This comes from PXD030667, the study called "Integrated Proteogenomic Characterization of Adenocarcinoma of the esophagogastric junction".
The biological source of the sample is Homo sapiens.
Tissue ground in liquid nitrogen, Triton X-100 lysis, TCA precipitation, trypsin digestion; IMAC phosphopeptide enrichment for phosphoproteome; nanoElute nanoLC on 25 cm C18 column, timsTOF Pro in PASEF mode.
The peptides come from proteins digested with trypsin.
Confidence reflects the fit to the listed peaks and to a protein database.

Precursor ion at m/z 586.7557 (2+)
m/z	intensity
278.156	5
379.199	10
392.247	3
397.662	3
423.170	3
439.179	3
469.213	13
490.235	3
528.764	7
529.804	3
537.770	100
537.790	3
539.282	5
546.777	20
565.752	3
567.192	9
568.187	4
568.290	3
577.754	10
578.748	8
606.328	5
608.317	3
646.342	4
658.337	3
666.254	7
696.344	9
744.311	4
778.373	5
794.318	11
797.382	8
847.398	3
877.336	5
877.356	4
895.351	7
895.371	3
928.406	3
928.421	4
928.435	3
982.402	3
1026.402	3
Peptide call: RAS[+79.9663]GDVQTMK - very strong
Molecular formula: C43H78N15O19PS
Mass error: -7.5 ppm
Backbone bonds with an ion: 6 of 9
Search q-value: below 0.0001
Protein match: DENN domain-containing protein 4C (DENND4C, Q5VZ89)
Residues: 1611-1620
Measured neutral mass: 1171.497 Da
What each peak is: 278.156: y2; 379.199: y3; 606.328: y5; 778.373: y7; 567.192: b5; 666.254: b6; 794.318: b7; 397.662: b7 2+; 895.371: b8; 1026.402: b9; 490.235: y4-NH3; 847.398: y8-H3PO4; 469.213: b5-H3PO4; 568.290: b6-H3PO4; 696.344: b7-H3PO4; 797.382: b8-H3PO4; 877.356: b8-H2O; 439.179: b8-H2O 2+; 928.435: b9-H3PO4; 537.770: precursor-H3PO4 2+; 577.754: precursor-H2O 2+